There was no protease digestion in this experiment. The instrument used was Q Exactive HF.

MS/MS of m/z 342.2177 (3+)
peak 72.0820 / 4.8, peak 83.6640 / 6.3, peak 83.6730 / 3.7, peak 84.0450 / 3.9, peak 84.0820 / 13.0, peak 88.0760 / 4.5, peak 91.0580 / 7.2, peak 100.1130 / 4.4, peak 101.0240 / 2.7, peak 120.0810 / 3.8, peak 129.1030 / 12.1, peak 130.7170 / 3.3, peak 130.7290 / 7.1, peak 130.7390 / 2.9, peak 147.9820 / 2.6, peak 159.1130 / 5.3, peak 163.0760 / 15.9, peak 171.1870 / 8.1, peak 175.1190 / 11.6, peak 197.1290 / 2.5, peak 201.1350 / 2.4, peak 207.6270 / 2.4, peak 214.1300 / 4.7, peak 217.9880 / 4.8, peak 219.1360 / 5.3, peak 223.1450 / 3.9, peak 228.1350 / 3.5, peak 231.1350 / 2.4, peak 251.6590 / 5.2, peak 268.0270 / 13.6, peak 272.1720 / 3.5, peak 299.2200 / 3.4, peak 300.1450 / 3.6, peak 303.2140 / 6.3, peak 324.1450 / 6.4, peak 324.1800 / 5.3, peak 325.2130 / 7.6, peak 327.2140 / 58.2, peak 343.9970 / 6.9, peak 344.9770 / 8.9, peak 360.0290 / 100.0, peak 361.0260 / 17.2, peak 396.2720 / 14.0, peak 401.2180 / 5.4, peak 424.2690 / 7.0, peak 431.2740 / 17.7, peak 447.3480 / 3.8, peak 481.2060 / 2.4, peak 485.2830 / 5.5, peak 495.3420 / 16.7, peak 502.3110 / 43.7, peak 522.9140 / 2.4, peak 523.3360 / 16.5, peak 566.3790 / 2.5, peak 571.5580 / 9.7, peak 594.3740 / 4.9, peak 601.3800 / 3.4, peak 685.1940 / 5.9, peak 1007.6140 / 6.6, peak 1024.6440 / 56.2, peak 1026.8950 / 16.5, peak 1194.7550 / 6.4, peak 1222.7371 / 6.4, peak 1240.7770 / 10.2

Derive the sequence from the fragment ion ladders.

Precursor m/z = 342.2177, charge = 3+, neutral mass = 1023.631 Da.

The y-ion series, read from the C-terminus, with a start of 19.018 (water plus a proton):
y1 175.1190: +156.1012 = R
y2 303.2140: +128.0950 = K
y3 431.2740: +128.0600 = Q
y4 502.3110: +71.0370 = A
y5 601.3800: +99.0690 = V
What remains between the final y ion and the whole peptide (MH+)? 423.26 = a gap, not read here

b series, reading in from the N-terminus, initial value a proton (1.007):
b2 214.1300: +213.1227 = a gap (could be G + R, or N + V, in either order)
b3 327.2140: +113.0840 = L/I
b4 424.2690: +97.0550 = P
b5 523.3360: +99.0670 = V
b6 594.3740: +71.0380 = A
Spacing between the final b ion and MH+ minus water: 412.25 = a gap, not read here

Reading, N- to C-terminus: [213.1227]LPVAQKR (unresolved stretches are given as masses). L is written for L/I.

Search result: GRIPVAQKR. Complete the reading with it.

The gap of 213.1227 is GR, calculated 213.123.
The peptide's calculated mass is 1023.630 Da.

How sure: 99%
Assignments: 175.1190 y1; 303.2140 y2; 431.2740 y3; 502.3110 y4; 251.6590 y4^2+; 601.3800 y5; 214.1300 b2; 327.2140 b3; 424.2690 b4; 523.3360 b5; 594.3740 b6; 207.6270 y3-NH3^2+; 485.2830 y4-NH3; 299.2200 a3; 396.2720 a4; 495.3420 a5; 566.3790 a6; 1024.6440 prec; 72.0820 V immonium; 84.0450 Q-NH3 immonium; 84.0820 K-NH3 immonium